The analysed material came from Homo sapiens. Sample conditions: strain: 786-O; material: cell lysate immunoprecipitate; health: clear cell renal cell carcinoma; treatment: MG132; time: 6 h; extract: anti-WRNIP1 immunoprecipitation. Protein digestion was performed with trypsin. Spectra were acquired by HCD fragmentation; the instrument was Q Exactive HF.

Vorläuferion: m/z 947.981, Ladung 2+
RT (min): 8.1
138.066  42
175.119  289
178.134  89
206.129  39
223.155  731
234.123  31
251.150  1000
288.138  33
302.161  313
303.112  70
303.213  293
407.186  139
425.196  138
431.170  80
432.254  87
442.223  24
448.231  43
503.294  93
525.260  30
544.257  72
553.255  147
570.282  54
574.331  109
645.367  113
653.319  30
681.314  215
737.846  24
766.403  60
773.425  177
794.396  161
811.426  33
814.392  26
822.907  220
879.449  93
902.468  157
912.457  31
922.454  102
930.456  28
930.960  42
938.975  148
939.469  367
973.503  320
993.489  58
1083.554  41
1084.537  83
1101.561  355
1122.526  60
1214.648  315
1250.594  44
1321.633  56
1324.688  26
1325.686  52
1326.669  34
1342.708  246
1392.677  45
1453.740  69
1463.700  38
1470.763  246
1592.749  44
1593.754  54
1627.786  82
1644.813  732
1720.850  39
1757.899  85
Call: HLC(+71.04)QQLQAEQAAAEKR (90%)
Molecular formula: C78H131N27O26S
Share of listed intensity explained: 91%
Backbone bonds with an ion: 15 of 15
Order not shown by the fragments: none
Annotation:
175.12,y1
223.16,a2
251.15,b2
288.14,internal LC(+71.04)
303.11,internal C(+71.04)Q
303.21,y2
407.19,b3-H2O
425.20,b3
431.17,internal C(+71.04)QQ
432.25,y3
503.29,y4
525.26,a4
544.26,internal LC(+71.04)QQ
553.26,b4
574.33,y5
645.37,y6
653.32,a5
681.31,b5
766.40,a6
773.43,y7
794.40,b6
814.39,y14-NH3^2+
822.91,y14^2+
879.45,y15^2+
902.47,y8
922.45,b7
938.98,precursor-H2O^2+
939.47,precursor-NH3^2+
973.50,y9
993.49,b8
1083.55,y10-H2O
1084.54,y10-NH3
1101.56,y10
1122.53,b9
1214.65,y11
1250.59,b10
1321.63,b11
1324.69,y12-H2O
1325.69,y12-NH3
1342.71,y12
1392.68,b12
1453.74,y13-NH3
1463.70,b13
1470.76,y13
1592.75,b14
1593.75,b14 M+1
1627.79,y14-NH3
1644.81,y14
1720.85,b15
1757.90,y15